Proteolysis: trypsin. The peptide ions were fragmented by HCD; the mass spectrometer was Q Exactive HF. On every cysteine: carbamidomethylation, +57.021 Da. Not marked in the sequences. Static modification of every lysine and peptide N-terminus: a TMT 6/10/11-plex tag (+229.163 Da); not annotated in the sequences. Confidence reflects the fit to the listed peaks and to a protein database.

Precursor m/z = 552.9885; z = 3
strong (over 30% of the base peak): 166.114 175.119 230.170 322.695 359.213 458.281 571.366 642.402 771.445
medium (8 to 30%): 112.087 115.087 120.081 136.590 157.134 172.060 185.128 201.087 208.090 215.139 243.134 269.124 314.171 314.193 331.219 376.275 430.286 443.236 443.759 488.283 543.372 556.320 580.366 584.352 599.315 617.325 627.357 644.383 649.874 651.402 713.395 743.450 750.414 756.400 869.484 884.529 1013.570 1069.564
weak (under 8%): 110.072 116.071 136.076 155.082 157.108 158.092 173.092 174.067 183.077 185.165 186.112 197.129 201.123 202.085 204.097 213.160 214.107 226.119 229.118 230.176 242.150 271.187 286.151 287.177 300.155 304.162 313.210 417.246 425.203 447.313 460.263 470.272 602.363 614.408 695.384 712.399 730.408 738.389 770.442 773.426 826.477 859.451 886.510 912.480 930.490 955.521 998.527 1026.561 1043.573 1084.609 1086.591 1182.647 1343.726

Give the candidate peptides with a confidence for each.
EVLAELEALERR (0.99)

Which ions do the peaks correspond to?
imm R-17 112.087, y1-18 157.108, internal LA-28 157.134, y1-17 158.092, y2(2+) 166.114, internal AE-28 173.092, y1 175.119, internal AE-18 183.077, internal LA 185.128, internal VL-28 185.165, internal AE 201.087, internal VL 213.160, internal EL-28 215.139, tag ion 230.170, internal EL 243.134, internal ER 286.151, y4(2+) 287.177, y2-18 313.210, internal LAE 314.171, y2-17 314.193, y5(2+) 322.695, y2 331.219, b1 359.213, a2 430.286, y3-17 443.236, y7(2+) 443.759, b2 458.281, y3 460.263, internal ALER 470.272, a3 543.372, y4-17 556.320, b3 571.366, a4 614.408, y5-17 627.357, b4 642.402, y5 644.383, y11(2+) 649.874, a5 743.450, y6-17 756.400, b5 771.445, y6 773.426, y7-17 869.484, b6 884.529, y7 886.510, y8-17 998.527, b7 1013.570, y9-17 1069.564, b8 1084.609, y9 1086.591, y10-17 1182.647

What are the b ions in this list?
b1, b2, b3, b4, b5, b6, b7 and b8.

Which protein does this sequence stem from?
Phosphoenolpyruvate carboxykinase [GTP], mitochondrial (PCK2, Q16822), residues 625 to 636.